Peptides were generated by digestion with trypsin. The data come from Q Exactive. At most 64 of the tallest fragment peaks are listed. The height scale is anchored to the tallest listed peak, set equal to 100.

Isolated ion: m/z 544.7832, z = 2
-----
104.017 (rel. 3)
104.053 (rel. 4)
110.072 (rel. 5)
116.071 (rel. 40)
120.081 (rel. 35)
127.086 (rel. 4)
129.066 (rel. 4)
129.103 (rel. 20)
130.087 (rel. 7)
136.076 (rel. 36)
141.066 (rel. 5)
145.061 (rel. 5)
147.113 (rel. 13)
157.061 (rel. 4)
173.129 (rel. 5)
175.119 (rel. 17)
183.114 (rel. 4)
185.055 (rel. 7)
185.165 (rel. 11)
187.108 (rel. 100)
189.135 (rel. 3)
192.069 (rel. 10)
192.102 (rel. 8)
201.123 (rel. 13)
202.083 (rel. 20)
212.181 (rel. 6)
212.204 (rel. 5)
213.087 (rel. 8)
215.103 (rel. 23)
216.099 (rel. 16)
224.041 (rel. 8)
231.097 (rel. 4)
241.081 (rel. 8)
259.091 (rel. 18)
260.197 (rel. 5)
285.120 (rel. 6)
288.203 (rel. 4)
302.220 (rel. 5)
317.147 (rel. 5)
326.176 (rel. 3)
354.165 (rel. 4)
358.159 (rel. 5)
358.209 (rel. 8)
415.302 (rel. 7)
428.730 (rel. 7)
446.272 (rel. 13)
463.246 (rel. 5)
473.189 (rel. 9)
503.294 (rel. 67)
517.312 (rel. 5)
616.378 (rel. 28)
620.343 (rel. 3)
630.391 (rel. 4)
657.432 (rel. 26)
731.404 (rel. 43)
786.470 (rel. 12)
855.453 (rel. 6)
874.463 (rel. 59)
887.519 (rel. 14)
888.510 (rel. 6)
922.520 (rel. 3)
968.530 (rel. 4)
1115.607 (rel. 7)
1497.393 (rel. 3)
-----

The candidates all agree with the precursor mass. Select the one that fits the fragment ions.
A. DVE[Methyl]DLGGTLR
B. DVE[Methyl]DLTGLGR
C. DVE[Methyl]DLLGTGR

Option A, DVE[Methyl]DLGGTLR.

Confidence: 90%
What each peak is: [(175.119, "y_1"), (288.203, "y_2"), (446.272, "y_4"), (503.294, "y_5"), (616.378, "y_6"), (731.404, "y_7"), (874.463, "y_8"), (215.103, "b_2"), (358.159, "b_3"), (473.189, "b_4"), (428.730, "y_8-18^2"), (187.108, "a_2"), (216.099, "int GGT"), (231.097, "int E[Methyl]D-28"), (241.081, "int E[Methyl]D-18"), (259.091, "int E[Methyl]D")]